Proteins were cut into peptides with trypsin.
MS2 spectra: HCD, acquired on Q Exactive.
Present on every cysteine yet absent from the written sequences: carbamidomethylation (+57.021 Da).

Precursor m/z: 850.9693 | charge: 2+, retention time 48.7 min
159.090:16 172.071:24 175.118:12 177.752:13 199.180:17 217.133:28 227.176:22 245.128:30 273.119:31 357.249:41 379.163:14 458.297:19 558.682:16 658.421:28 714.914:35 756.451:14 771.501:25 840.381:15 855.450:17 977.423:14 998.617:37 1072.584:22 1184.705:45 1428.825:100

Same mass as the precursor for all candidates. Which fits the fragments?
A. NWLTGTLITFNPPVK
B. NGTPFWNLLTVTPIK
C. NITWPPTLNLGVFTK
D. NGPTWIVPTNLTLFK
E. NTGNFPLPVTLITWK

NGTPFWNLLTVTPIK, option B.

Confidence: very strong
Fragment ions: 159.090 = W immonium, 172.071 = b2, 199.180 = int. LL-CO, 227.176 = int. LL, 245.128 = a3, 273.119 = b3, 357.249 = y3, 458.297 = y4, 658.421 = y6, 714.914 = y12^2, 771.501 = y7, 998.617 = y9, 1184.705 = y10, 1428.825 = y12